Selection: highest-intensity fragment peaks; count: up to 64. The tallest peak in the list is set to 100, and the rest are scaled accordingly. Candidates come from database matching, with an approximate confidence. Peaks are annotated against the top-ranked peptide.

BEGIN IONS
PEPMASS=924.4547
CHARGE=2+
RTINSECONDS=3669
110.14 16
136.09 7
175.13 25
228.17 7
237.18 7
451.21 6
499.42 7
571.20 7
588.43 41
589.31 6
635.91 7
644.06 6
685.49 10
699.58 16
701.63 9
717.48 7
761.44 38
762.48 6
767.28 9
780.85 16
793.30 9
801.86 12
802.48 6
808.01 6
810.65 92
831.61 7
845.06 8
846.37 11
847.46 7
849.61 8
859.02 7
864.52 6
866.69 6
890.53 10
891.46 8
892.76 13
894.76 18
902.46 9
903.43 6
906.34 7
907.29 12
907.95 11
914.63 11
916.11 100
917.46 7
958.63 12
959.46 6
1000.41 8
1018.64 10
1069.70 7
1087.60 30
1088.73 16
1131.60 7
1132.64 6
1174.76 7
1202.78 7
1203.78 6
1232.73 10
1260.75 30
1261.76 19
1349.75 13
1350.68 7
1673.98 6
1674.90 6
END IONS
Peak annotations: 810.65 y12^2+, 588.43 y4, 761.44 b6, 1087.60 y8, 1260.75 b10, 175.13 y1, 1261.76 b10 isotope, 110.14 H immonium, 1088.73 y8 isotope, 699.58 b11^2+ or y5-H2O, 1349.75 y10, 958.63 y7, 890.53 b7, 1232.73 a10, 1018.64 b8, 1000.41 b8-H2O, 1202.78 y9, 1350.68 y10 isotope, 717.48 y5, 499.42 b4, 1131.60 b9, 136.09 Y immonium, 1069.70 y8-H2O, 762.48 b6 isotope, 1203.78 y9 isotope, 589.31 y4 isotope, 1674.90 b13 isotope, 959.46 y7 isotope, 1132.64 b9 isotope, 1673.98 b13
Candidates:
1) VENRFDEQIEHYLR (99%)
Mods: none | Calculated monoisotopic mass: 1846.8962 Da | Explained intensity: 55% | Bonds covered: 9 of 13 | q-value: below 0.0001 | Protein: Uncharacterized protein (TGME49_225020, S8G5Q1) | Position in protein: 536-549 | Protein's organism: Toxoplasma gondii | Measured neutral mass: 1846.895 Da | Stretches of unproven order: V1-E2, N3-R4, H11-L13

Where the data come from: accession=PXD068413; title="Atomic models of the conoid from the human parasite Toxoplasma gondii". Species of origin: Toxoplasma gondii. The digestion used trypsin. Spectra from Orbitrap Eclipse. MS2 resolution: low (0.5 m/z tolerance).